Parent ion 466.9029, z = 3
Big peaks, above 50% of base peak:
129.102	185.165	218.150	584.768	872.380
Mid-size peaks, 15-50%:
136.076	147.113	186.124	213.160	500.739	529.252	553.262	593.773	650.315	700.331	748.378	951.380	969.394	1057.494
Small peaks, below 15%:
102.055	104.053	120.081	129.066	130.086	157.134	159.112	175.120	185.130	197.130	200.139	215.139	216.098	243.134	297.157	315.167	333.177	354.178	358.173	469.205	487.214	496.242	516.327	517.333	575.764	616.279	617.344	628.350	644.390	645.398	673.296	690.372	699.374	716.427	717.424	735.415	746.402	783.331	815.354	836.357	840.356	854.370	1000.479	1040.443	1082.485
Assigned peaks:
imm. E	102.055
imm. F	120.081
y1-H2O	129.102
y1-NH3	130.086
imm. Y	136.076
y1	147.113
a2	185.165
internal GK	186.124
y2-H2O	200.139
b2	213.160
internal IE-CO	215.139
y2	218.150
internal IE	243.134
y3-H2O	315.167
y3	333.177
internal GKGD	358.173
y4	496.242
y9 2+	500.739
y10 2+	529.252
y5	553.262
y11-H2O 2+	584.768
y11 2+	593.773
y12 2+	650.315
b7	699.374
y6	700.331
y7	815.354
y8-H2O	854.370
y8	872.380
y9	1000.479
y10	1057.494
Candidate: VIEGKGDFGYDAK
Posterior probability: 99%
PTMs: none; Chemical formula: C63H95N15O21; Calculated mass: 1397.6827 Da; Mass error: +3.0 ppm; Matched intensity: 76%; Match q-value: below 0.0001; Protein: Chaperonin GroEL (groEL, F0RCC5); Position in protein: 469-481

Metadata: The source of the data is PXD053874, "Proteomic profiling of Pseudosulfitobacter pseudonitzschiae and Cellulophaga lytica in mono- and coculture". Species in the dataset: Cellulophaga lytica and Pseudosulfitobacter pseudonitzschiae. Experimental condition: material: cells from agar colonies; medium: RMAR agar (1.2% agar). Proteolysis: trypsin. Fragmentation: HCD; instrument: Orbitrap Exploris 480.